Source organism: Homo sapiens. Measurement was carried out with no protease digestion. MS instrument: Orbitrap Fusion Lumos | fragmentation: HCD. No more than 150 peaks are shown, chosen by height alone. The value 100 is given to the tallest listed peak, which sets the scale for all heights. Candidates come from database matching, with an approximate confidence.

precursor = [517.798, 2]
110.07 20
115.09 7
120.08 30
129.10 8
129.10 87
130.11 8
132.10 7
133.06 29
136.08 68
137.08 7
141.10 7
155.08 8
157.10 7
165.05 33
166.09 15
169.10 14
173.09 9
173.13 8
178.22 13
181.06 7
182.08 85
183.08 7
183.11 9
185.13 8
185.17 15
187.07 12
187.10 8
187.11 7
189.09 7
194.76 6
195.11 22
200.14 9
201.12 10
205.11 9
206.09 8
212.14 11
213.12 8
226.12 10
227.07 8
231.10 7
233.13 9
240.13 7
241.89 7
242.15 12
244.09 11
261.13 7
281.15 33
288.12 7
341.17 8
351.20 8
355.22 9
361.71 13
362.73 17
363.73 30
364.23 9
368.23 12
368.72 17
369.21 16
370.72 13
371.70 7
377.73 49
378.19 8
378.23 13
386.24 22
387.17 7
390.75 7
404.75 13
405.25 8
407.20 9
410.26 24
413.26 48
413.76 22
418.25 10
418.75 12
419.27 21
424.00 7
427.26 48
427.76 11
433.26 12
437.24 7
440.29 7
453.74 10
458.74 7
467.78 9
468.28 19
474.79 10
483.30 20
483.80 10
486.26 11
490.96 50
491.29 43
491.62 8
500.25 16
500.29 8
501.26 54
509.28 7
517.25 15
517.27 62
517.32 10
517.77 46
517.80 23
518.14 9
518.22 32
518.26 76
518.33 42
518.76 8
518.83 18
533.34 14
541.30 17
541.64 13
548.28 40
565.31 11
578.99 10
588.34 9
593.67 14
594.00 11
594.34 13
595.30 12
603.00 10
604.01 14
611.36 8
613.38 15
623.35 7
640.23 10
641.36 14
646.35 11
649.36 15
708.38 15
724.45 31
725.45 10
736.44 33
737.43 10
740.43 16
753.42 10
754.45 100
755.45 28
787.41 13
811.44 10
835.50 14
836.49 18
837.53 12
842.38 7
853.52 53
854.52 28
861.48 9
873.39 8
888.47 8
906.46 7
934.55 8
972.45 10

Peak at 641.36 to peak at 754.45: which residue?
Observed 113.09, residue mass 113.08, matched to leucine or isoleucine (L/I).

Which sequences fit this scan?
KKEPGTLVY
Confidence in the match: 99%
Other contenders: none

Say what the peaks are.
182.08 y1
281.15 y2
649.36 y6
386.24 b3
242.15 b4(2+)
641.36 b6
754.45 b7
377.73 b7(2+)
853.52 b8
427.26 b8(2+)
368.23 b3-H2O
369.21 b3-NH3
623.35 b6-H2O
736.44 b7-H2O
368.72 b7-H2O(2+)
835.50 b8-H2O
836.49 b8-NH3
418.75 b8-NH3(2+)
468.28 internal PGTLV
136.08 Y immonium
137.08 Y immonium 13C
378.23 b7(2+) 13C
427.76 b8(2+) 13C
755.45 b7 13C
854.52 b8 13C